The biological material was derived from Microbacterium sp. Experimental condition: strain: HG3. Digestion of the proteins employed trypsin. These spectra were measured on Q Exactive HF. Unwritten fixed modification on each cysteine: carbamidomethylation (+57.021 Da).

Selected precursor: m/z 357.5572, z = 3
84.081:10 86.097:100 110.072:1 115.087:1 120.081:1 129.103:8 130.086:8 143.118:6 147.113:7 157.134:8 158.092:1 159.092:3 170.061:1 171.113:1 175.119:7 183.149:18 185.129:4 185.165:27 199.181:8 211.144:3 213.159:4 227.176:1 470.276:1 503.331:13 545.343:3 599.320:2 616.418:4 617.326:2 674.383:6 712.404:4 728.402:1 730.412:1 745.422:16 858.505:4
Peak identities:
ion	m/z
K-NH3 immonium	84.081
L/I immonium	86.097
y(1)-H2O	129.103
y(1)-NH3	130.086
y(1)	147.113
int(LA-CO)	157.134
int(LA)	185.129
a(2)	185.165
int(IL-CO)	199.181
b(2)	213.159
int(IL)	227.176
int(LAER)	470.276
y(4)	545.343
y(5)	674.383
y(6)-NH3	728.402
y(6)	745.422
y(7)	858.505
Peptide candidates:
* VILAERLEK [0.99]
PTMs: none
Monoisotopic mass: 1069.6495 Da
Mass error: +0.2 ppm
Explained intensity: 75%
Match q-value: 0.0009
Precursor neutral mass: 1069.650 Da
Residues whose order the peaks leave open: V1-I2, R6-E8